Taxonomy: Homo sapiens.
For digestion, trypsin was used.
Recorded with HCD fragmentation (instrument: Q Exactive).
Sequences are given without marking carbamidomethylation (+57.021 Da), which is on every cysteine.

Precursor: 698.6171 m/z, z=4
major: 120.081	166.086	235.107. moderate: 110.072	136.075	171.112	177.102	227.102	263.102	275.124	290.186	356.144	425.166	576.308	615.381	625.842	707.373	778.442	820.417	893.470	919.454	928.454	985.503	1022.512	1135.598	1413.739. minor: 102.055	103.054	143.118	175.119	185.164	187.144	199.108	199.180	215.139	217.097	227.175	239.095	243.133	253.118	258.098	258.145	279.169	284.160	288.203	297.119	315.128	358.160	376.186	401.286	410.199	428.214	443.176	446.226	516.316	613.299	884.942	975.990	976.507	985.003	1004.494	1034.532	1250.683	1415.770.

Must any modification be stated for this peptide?
No, nothing to report.

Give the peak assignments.
166.086: y1 +F, 279.169: y2 +L, 275.124: b2 +HH, 707.373: b5 +YLR, 576.308: b9++, 1250.683: b10 +V, 625.842: b10++, 1413.739: b11 +Y, 820.417: b13++ +PE, 884.942: b14++ +E, 928.454: b15++ +S, 985.003: b16++ +L, 1034.532: b17++ +V, 919.454: b15-H2O++, 975.990: b16-H2O++, 143.118: int IG-CO, 171.112: int IG, 187.144: int TL-CO, 199.108: int PE-CO, 215.139: int TL, 227.102: int PE, 258.145: int IGS, 356.144: int PEE, 443.176: int PEES, 102.055: imm. E, 110.072: imm. H, 120.081: imm. F, 136.075: imm. Y, 985.503: b16++ isotope

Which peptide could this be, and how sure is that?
{"HHYLRPSLFVYPEESLVIGSSTLF": "near certain"}

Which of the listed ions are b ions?
b2, b5, b9, b10, b11, b13, b14, b15, b16 and b17.

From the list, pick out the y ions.
y1 and y2.

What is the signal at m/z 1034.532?
What appears at m/z 1034.532 is b17++, namely the first 17 residues (HHYLRPSLFVYPEESLV), charge 2+.